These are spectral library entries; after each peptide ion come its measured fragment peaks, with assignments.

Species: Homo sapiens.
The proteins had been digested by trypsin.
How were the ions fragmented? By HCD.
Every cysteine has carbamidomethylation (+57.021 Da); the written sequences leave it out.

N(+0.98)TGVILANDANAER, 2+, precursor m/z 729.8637
```
101.07 9
102.06 9 "imm E"
129.10 10
136.06 7
136.08 8
137.12 9
138.05 7
147.11 7
155.13 10
169.10 6
171.08 10
175.12 6 "y1"
185.09 10
186.09 8
199.18 20
212.15 6
213.09 8
214.16 16
227.18 19
242.15 55
243.13 20
245.08 10
254.19 4
256.09 20 "b3-18"
258.11 10
258.14 6 "internal-TGV"
263.09 12
274.10 31 "b3"
284.12 8
315.13 4 "internal-NAE"
327.17 8
327.24 8
337.22 18
338.21 17
342.13 12
345.18 34 "a4"
355.16 8 "b4-18"
355.23 100
356.22 4
373.17 48 "b4"
376.17 16
386.17 8 "internal-ANAE"
413.17 7
423.30 10
450.31 7
451.29 14
458.26 11 "a5"
468.25 11 "b5-18"
468.32 29
484.28 10
486.26 21 "b5"
489.25 9
560.28 8 "y5"
579.35 7
597.36 8
711.36 4
712.39 32
789.35 30 "y7"
840.45 7
860.39 63 "y8"
973.47 69 "y9"
1086.55 52 "y10"
1190.48 9
1242.64 4 "y12"
```
P(correct): 99%

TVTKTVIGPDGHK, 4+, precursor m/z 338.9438
```
110.07 10 "imm H"
120.08 5
127.09 8 "internal-GP-28"
128.11 9
129.10 42 "y1-18"
130.09 11 "y1-17"
136.08 8
144.08 20
147.11 24 "y1"
155.08 4 "internal-GP"
155.12 8
156.08 5
159.11 87
171.10 5 "y3^2+"
173.13 100 "a2"
175.12 15
187.11 13
187.14 4
195.09 7 "internal-GH"
201.12 19 "b2"
213.09 9 "internal-PD"
230.15 14 "internal-TK"
231.10 4
240.13 5
260.20 9
266.16 4 "b5^2+"
268.13 8 "y5-18^2+"
277.14 22 "y5^2+"
284.17 12 "y2"
287.14 4
296.65 4 "y6-18^2+"
305.65 18 "y6^2+"
310.12 7 "internal-DGH"
313.19 4 "internal-TKT-18"
321.15 8
326.17 4
328.13 4
331.20 6 "internal-TKT"
341.19 15 "y3"
357.21 6
361.24 10
379.17 6
384.26 4
402.25 5
402.27 9 "a4"
407.17 4 "internal-PDGH"
412.26 10 "b4-18"
425.18 6
430.26 16 "b4"
436.19 4
454.27 4
456.22 22 "y4"
464.19 14
472.28 29
482.20 8
490.29 49
511.33 5
535.26 4 "y5-18"
553.27 18 "y5"
589.36 5
592.28 12 "y6-18"
610.29 50 "y6"
723.38 8 "y7"
923.50 4
```
P(correct): 99%

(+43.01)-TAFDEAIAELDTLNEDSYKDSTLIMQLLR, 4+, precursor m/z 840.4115
```
120.08 27 "imm F"
129.10 22
131.08 13
136.08 14 "imm Y"
145.10 12
173.09 21 "internal-EA-28"
175.12 46 "y1"
201.09 47 "internal-EA"
202.12 44
215.14 18 "internal-TL"
229.12 12 "internal-LD"
230.11 55
288.20 18 "y2"
312.16 19 "internal-LDT-18"
330.17 13 "internal-LDT"
377.18 17
378.13 21
401.29 17 "y3"
449.17 22
529.34 34 "y4"
589.23 16 "b5-18"
607.24 45 "b5"
660.26 22 "b6-18"
660.39 77 "y5"
661.25 21
678.27 100 "b6"
773.47 45 "y6"
791.35 36 "b7"
862.40 18 "b8"
886.55 33 "y7"
945.98 12
954.99 15
963.48 34 "y16^2+"
964.50 16
987.61 16 "y8"
1020.54 13
1070.55 28 "y18^2+"
1071.07 20
1074.63 43 "y9"
1119.57 20
1128.06 28 "y19^2+"
1129.08 18
1184.62 16 "y20^2+"
1189.66 48 "y10"
1317.75 29 "y11"
1318.78 17
1480.85 18
1567.87 21 "y13"
```
P(correct): 99%